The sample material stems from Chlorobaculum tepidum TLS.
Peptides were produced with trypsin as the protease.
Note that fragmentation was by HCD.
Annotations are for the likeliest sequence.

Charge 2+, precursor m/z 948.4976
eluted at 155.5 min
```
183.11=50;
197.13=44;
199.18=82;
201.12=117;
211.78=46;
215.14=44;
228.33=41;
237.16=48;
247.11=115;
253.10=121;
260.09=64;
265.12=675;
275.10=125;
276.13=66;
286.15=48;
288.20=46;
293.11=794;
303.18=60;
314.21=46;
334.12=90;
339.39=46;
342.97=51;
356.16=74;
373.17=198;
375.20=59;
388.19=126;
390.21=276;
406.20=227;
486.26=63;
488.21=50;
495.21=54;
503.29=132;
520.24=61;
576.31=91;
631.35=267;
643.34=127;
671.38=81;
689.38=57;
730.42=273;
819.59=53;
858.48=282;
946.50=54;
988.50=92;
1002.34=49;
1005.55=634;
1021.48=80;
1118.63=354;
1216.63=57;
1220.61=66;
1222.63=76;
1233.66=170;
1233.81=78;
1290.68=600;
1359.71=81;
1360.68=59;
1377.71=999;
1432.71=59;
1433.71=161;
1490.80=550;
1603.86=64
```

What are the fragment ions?
303.18  y2 +QR
390.21  y3 +S
503.29  y4 +I
631.35  y5 +Q
730.42  y6 +V
858.48  y7 +Q
1005.55  y8 +F
1118.63  y9 +I
1233.66  y10 +D
1290.68  y11 +G
1377.71  y12 +S
1490.80  y13 +L
1603.86  y14 +I
293.11  b2 +EY
406.20  b3 +I
286.15  y2-NH3
1216.63  y10-NH3
1359.71  y12-H2O
1360.68  y12-NH3
275.10  b2-H2O
388.19  b3-H2O
265.12  a2
183.11  internal-LS-H2O
201.12  internal-LS
260.09  internal-SGD
276.13  internal-FQ
314.21  internal-ILS
373.17  internal-LSGD
375.20  internal-FQV

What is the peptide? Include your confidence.
EYILSGDIFQVQISQR (0.99)

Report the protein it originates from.
Anthranilate synthase component 1 (trpE, Q8KCH3), residues 243 to 258.

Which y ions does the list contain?
y2, y3, y4, y5, y6, y7, y8, y9, y10, y11, y12, y13 and y14.

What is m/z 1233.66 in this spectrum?
The peak at m/z 1233.66 comes from y10, that is, the last 10 residues (DIFQVQISQR), charge 1+.

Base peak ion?
Peak m/z 1377.71 -> y12: the last 12 residues (SGDIFQVQISQR), charge 1+.